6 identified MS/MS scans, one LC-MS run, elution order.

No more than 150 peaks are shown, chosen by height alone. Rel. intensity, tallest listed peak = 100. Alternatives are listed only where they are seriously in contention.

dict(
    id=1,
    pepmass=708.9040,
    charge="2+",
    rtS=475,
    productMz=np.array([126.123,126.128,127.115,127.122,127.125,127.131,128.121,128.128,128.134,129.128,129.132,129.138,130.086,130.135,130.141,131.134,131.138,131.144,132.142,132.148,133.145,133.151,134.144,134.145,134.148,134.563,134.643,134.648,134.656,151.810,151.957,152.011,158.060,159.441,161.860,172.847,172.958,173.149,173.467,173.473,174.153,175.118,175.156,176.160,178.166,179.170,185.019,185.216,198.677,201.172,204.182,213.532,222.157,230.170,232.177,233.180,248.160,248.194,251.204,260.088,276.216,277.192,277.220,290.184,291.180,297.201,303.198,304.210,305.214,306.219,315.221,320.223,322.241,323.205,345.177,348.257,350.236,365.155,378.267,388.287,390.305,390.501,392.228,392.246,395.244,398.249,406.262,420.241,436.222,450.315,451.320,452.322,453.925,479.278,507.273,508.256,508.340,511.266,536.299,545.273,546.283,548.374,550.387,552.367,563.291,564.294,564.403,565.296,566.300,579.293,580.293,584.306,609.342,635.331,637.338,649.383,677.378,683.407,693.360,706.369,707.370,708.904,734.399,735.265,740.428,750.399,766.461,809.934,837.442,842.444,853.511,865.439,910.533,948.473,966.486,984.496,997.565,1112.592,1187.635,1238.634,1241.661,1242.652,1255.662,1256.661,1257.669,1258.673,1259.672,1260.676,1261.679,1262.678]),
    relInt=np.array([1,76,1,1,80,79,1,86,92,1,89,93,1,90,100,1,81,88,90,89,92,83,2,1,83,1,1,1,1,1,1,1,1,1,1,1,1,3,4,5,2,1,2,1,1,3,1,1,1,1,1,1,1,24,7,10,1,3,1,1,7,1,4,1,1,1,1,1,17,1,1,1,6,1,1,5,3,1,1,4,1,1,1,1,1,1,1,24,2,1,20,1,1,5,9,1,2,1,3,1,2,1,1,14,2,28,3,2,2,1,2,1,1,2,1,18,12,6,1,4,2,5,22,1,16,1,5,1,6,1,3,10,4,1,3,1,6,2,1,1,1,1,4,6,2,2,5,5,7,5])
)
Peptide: [+304.2054]-DSGIGMTK[+304.2054], probability 90%
Backbone bonds with an ion: 7 of 7
What each peak is: b3 at 564.29, b1 at 420.24, b5 at 734.40, y1 at 451.32, a4 at 649.38, cleaved tag at 305.21, y4 at 740.43, y2 at 552.37, b4 at 677.38, b6 at 865.44, b2 at 507.27, a6 at 837.44, y3 at 683.41, y7 at 997.57, a2 at 479.28, precursor^2 at 708.90, y6 at 910.53, a3 at 536.30, b7 at 966.49, y5 at 853.51, b3-18 at 546.28, b3 isotope at 565.30, b7-18 at 948.47, a1 at 392.25, y1 isotope at 452.32, cleaved tag isotope at 306.22

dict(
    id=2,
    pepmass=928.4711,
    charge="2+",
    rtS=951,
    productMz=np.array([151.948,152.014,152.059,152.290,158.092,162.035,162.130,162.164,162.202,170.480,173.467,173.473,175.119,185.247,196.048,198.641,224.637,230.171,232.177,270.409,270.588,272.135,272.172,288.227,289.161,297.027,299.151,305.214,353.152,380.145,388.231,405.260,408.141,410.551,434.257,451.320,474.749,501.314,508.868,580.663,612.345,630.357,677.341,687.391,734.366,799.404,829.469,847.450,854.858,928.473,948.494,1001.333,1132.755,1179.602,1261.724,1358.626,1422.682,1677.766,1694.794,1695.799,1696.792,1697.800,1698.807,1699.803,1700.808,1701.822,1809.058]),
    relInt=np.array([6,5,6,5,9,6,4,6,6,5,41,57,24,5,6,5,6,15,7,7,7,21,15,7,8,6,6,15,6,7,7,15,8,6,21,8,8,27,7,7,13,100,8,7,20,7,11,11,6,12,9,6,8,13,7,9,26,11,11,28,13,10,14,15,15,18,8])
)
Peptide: [+304.2054]-EGGEGITYDELVNR, probability 99%
Backbone bonds with an ion: 10 of 13; Protein match: Transcription elongation factor SPT5 (SPT5, P27692)
What each peak is: y5 at 630.36, y4 at 501.31, y13 at 1422.68, y1 at 175.12, y2-17 at 272.14, b1 at 434.26, b5 at 734.37, cleaved tag at 305.21, y5-18 at 612.35, y10 at 1179.60, precursor^2 at 928.47, b6 at 847.45, y1-17 at 158.09, b7 at 948.49, b4 at 677.34, y2 at 289.16, internal-YDE at 408.14, y3 at 388.23, internal-TYD at 380.15

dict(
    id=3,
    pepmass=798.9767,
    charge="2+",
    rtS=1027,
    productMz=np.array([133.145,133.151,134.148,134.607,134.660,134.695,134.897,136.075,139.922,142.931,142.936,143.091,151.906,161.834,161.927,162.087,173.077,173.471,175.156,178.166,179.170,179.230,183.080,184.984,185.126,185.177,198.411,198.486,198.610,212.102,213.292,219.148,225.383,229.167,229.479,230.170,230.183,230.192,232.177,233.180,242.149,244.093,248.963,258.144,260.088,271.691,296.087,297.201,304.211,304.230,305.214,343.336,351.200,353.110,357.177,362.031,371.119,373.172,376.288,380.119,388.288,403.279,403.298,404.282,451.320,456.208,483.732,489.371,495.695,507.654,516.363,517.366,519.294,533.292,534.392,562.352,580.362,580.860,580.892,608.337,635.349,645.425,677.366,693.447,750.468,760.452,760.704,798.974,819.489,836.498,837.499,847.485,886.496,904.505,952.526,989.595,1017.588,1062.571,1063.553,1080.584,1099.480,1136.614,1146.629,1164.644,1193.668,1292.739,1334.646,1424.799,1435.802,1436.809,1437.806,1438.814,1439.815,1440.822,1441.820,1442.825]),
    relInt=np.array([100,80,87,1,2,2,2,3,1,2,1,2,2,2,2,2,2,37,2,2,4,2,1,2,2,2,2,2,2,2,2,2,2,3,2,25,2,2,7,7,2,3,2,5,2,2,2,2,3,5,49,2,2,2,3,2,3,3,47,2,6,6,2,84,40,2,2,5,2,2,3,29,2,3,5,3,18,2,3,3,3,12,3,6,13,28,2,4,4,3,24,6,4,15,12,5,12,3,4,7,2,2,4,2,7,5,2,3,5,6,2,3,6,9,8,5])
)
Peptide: [+304.2054]-VLQDSGLEK[+304.2054], probability 99%
Backbone bonds with an ion: 8 of 8; Protein match: Endoplasmic reticulum chaperone BiP (KAR2, P16474)
What each peak is: b1 at 404.28, cleaved tag at 305.21, a1 at 376.29, y1 at 451.32, b2 at 517.37, b4 at 760.45, y5 at 837.50, y2 at 580.36, b6 at 904.51, y4 at 750.47, b3 at 645.43, y6 at 952.53, b7 at 1017.59, y8 at 1193.67, y7 at 1080.58, y3 at 693.45, b5 at 847.49, a2 at 489.37, a7 at 989.60, internal-SGL at 258.14, b8 at 1146.63, y7-17 at 1063.55, b6-18 at 886.50, y5-18 at 819.49, precursor^2 at 798.97, internal-LQD at 357.18, internal-DSGL at 373.17, internal-QD at 244.09, y7-18 at 1062.57, y2-18 at 562.35, internal-DSG at 260.09, internal-LQ at 242.15

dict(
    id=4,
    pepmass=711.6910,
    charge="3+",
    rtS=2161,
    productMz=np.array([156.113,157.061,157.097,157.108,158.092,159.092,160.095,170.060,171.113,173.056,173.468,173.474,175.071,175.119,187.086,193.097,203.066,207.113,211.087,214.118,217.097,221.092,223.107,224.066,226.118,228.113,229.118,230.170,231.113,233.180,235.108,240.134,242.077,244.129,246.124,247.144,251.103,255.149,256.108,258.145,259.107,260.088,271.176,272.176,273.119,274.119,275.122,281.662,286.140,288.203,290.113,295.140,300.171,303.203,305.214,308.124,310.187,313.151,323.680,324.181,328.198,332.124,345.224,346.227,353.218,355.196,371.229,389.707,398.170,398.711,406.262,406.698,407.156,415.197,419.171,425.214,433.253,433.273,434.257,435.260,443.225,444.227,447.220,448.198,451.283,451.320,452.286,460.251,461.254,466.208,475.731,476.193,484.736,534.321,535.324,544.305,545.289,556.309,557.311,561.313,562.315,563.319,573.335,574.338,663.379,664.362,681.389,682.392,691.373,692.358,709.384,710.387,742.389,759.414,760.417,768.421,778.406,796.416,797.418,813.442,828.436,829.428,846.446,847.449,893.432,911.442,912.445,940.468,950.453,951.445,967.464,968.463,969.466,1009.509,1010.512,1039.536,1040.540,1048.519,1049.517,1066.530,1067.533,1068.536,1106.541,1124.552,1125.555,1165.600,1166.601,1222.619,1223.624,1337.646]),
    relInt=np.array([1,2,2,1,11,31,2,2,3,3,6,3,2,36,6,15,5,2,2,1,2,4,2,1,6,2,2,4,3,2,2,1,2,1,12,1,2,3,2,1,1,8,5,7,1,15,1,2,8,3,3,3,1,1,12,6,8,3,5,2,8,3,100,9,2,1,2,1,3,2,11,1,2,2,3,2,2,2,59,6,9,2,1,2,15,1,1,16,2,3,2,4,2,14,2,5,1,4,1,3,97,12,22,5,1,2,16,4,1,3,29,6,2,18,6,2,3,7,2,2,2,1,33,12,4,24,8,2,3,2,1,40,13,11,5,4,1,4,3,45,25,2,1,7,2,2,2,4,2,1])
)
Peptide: [+304.2054]-EQFSDGVGYSWIDGLR, probability 99%
Backbone bonds with an ion: 15 of 15; Protein match: Asparagine synthetase [glutamine-hydrolyzing] 2 (ASN2, P49090)
What each peak is: y3 at 345.22, b2 at 562.32, b1 at 434.26, y9 at 1066.53, b6 at 968.46, y1 at 175.12, y7 at 846.45, W immonium at 159.09, b3 at 709.38, y9 isotope at 1067.53, b5 at 911.44, y5 at 573.34, y6 at 759.41, a3 at 681.39, y4 at 460.25, internal-SW at 274.12, internal-GY-28 at 193.10, a2 at 534.32, b6 isotope at 969.47, b2 isotope at 563.32, cleaved tag at 305.21, internal-SW-28 at 246.12, y7 isotope at 847.45, a1 at 406.26, y1-17 at 158.09, y8 at 1009.51, y3 isotope at 346.23, y4-17 at 443.23, internal-IDG at 286.14, internal-SDG at 260.09, y3-17 at 328.20, b5 isotope at 912.45, b4 at 796.42, b8 at 1124.55, internal-WI-28 at 272.18, b3 isotope at 710.39, b1 isotope at 435.26, internal-GYS at 308.12, y6 isotope at 760.42, internal-SD at 203.07, y8 isotope at 1010.51, b2-18 at 544.31, y5 isotope at 574.34, y2-17 at 271.18, internal-GY at 221.09, y11 at 1222.62, a3 isotope at 682.39, y9-18 at 1048.52, y5-17 at 556.31, b5-18 at 893.43, b6-18 at 950.45, internal-GYS-18 at 290.11, internal-GL at 171.11, y9-18 isotope at 1049.52, y2 at 288.20, internal-DG at 173.06, b3-17 at 692.36, b4-18 at 778.41, b8 isotope at 1125.56, internal-FS at 235.11, y10 at 1165.60, y9 2nd isotope at 1068.54, internal-FS-28 at 207.11, internal-FS-18 at 217.10, W immonium isotope at 160.10, y6-17 at 742.39, internal-GV at 157.10, a4 at 768.42, y7-18 at 828.44, b6-18 isotope at 951.45, internal-WID at 415.20, b4 isotope at 797.42, y11 isotope at 1223.62, internal-YS-28 at 223.11, y4-17 isotope at 444.23, internal-SDG-18 at 242.08, internal-FSDG at 407.16, y4 isotope at 461.25, a6 at 940.47, internal-SW-18 at 256.11, y10 isotope at 1166.60, internal-SD-28 at 175.07, internal-ID at 229.12, a2 isotope at 535.32, internal-YS at 251.10, y12 at 1337.65, b3-18 at 691.37, b2-17 at 545.29, internal-GVG at 214.12, internal-SW isotope at 275.12, y7-18 isotope at 829.43, y5-17 isotope at 557.31, b8-18 at 1106.54, internal-WI at 300.17, y1-18 at 157.11

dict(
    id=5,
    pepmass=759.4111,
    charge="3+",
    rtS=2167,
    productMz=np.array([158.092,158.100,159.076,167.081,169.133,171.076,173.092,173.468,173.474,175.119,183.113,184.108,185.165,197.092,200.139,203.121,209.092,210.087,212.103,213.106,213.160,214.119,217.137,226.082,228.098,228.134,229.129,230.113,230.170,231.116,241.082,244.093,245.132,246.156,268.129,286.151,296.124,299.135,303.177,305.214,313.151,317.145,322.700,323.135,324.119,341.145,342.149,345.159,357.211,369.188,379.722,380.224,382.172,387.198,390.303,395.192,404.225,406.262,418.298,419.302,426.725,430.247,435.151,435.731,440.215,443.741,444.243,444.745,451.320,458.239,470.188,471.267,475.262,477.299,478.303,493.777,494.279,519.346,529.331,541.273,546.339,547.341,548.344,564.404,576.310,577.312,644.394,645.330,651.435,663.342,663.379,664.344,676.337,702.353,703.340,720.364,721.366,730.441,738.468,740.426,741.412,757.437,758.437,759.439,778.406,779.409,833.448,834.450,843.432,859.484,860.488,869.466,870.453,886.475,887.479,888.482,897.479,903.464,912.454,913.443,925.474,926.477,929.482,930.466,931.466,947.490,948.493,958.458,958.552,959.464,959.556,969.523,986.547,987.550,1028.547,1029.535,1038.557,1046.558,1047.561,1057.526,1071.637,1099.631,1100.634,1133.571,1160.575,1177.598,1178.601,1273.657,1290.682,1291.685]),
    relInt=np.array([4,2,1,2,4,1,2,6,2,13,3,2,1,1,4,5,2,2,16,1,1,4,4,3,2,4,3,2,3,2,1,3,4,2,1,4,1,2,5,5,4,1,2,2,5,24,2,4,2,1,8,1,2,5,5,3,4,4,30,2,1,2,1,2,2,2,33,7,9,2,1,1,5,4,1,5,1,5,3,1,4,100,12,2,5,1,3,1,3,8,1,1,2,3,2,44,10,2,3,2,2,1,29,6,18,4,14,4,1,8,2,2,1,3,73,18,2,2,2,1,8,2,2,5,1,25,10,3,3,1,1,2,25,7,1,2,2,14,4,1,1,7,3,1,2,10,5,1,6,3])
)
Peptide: [+304.2054]-LEPNEVLMVNIGSTATGAR, probability 99%
Backbone bonds with an ion: 17 of 18; Protein match: Eukaryotic translation initiation factor 2 subunit gamma (GCD11, P32481)
What each peak is: b2 at 547.34, b5 at 887.48, y8 at 720.36, b1 at 418.30, b6 at 986.55, y10 at 947.49, internal-EPN at 341.15, b5 isotope at 888.48, internal-PN at 212.10, y9 at 833.45, y11 at 1046.56, y1 at 175.12, b2 isotope at 548.34, y12 at 1177.60, y8 isotope at 721.37, y10 isotope at 948.49, a5 at 859.48, y7 at 663.34, b7 at 1099.63, b6 isotope at 987.55, y13 at 1290.68, y5 at 475.26, y4-17 at 387.20, internal-MV-28 at 203.12, cleaved tag at 305.21, y12 isotope at 1178.60, a1 at 390.30, y6 at 576.31, a2 at 519.35, y3 at 303.18, y10-17 at 930.47, internal-LM-28 at 217.14, y11 isotope at 1047.56, internal-NI at 228.13, internal-VN at 214.12, internal-MVN at 345.16, y4 at 404.23, internal-NI-28 at 200.14, y3-17 at 286.15, internal-LM at 245.13, y9 isotope at 834.45, y1-17 at 158.09, a6 at 958.55, internal-NE-18 at 226.08, internal-NE at 244.09, y8-18 at 702.35, y13 isotope at 1291.69, b2-18 at 529.33, y2-17 at 229.13, b3 at 644.39, b7 isotope at 1100.63, y10-18 at 929.48, internal-EPN isotope at 342.15, y11-17 at 1029.54, internal-PNEV at 440.22, internal-MV at 231.12, b1 isotope at 419.30, a5 isotope at 860.49, y12-17 at 1160.58, y5-17 at 458.24, b6-17 at 969.52, internal-EPN-18 at 323.14, y8-17 at 703.34, b4-18 at 740.43, internal-ATG at 230.11, b5-18 at 869.47, internal-PN-28 at 184.11, y2 at 246.16, internal-TA at 173.09, b4-17 at 741.41, b5-17 at 870.45, y7 isotope at 664.34, internal-VL at 213.16, internal-GSTA at 317.15, y13-17 at 1273.66, internal-PN isotope at 213.11, internal-EPNE at 470.19, y10-17 isotope at 931.47, y6 isotope at 577.31, a6 isotope at 959.56, internal-TG at 159.08, internal-VL-28 at 185.17, y7-18 at 645.33, y11-18 at 1028.55, a7 at 1071.64

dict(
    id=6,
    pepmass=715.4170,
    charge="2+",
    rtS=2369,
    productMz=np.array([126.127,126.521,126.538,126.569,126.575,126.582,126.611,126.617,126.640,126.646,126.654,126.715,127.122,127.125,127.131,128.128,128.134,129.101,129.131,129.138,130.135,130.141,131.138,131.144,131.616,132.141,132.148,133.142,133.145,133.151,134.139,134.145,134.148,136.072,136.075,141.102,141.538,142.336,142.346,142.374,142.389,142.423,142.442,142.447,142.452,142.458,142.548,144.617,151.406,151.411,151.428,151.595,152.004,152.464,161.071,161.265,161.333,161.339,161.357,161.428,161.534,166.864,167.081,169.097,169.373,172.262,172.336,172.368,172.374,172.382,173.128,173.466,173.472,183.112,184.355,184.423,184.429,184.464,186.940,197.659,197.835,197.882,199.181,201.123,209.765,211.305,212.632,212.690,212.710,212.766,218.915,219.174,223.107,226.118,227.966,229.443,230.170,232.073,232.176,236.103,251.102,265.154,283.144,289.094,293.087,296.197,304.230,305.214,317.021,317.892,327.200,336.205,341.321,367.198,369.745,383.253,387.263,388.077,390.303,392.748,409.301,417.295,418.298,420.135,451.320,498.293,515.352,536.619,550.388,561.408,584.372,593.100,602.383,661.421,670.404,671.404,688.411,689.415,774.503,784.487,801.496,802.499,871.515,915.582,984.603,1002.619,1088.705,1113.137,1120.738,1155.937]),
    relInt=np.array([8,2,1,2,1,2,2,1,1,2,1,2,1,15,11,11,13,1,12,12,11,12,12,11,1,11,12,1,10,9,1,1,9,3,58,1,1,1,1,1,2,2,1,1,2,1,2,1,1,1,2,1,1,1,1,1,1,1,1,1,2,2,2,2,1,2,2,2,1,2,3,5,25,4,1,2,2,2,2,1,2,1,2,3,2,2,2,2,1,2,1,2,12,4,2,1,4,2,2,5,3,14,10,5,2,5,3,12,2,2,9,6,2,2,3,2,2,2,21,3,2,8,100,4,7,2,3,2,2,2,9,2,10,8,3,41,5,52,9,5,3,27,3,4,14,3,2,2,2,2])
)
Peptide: [+304.2054]-LPSSLLSYFV, probability 99%
Backbone bonds with an ion: 8 of 9; Protein match: Zuotin (ZUO1, P32527)
What each peak is: b1 at 418.30, Y immonium at 136.08, b4 at 689.42, b4-18 at 671.40, b5 at 802.50, a1 at 390.30, y2 at 265.15, b7-18 at 984.60, internal-SY-28 at 223.11, cleaved tag at 305.21, b3 at 602.38, a5 at 774.50, b3-18 at 584.37, a4 at 661.42, b5-18 at 784.49, b6 at 915.58, internal-SL-18 at 183.11, internal-SL-28 at 173.13, internal-SL at 201.12, b7 at 1002.62, internal-SY at 251.10, b2 at 515.35, internal-PSSLL at 498.29

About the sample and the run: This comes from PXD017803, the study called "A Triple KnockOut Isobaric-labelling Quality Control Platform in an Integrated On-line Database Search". Organism: Saccharomyces cerevisiae. Yeast digests labelled with TMTpro following the SL-TMT protocol; analysed on Orbitrap Fusion/Fusion Lumos by real-time search SPS-MS3 or high-resolution MS2. The enzyme used for digestion was trypsin. Peptides were fragmented with HCD.